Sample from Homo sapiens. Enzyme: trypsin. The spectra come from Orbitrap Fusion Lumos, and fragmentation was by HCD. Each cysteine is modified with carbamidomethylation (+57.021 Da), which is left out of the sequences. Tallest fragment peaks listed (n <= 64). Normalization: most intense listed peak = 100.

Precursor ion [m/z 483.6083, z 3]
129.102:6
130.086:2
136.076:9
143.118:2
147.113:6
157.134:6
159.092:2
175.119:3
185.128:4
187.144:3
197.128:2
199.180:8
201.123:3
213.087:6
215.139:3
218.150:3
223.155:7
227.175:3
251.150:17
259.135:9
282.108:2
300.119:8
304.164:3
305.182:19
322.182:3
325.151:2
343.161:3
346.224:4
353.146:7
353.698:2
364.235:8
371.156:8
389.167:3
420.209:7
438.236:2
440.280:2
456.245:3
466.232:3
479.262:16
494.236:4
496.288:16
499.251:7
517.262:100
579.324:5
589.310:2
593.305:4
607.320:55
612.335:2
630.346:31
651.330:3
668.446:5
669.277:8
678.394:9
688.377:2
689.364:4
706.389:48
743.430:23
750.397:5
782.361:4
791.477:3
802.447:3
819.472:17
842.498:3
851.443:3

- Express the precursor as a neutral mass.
  First m/z − 1.00728, then × 3: 1447.803 Da.

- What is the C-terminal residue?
  That is lysine (K).

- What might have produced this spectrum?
  1. HLIDQVLIPDSAK: confident, 99%

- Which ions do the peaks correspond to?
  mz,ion
147.11,y1
218.15,y2
305.18,y3
420.21,y4
517.26,y5
259.14,y5++
630.35,y6
743.43,y7
842.50,y8
251.15,b2
364.24,b3
479.26,b4
607.32,b5
304.16,b5++
706.39,b6
353.70,b6++
819.47,b7
129.10,y1-H2O
130.09,y1-NH3
201.12,y2-NH3
499.25,y5-H2O
612.34,y6-H2O
346.22,b3-H2O
589.31,b5-H2O
688.38,b6-H2O
689.36,b6-NH3
802.45,b7-NH3
223.16,a2
579.32,a5
678.39,a6
791.48,a7
199.18,LI-CO internal
213.09,PD internal
227.18,LI internal
282.11,PDS-H2O internal
300.12,PDS internal
343.16,DQV internal
371.16,PDSA internal
456.25,IDQV internal

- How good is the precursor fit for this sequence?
  Using the theoretical m/z of 483.6084, one obtains an error of -0.3 ppm.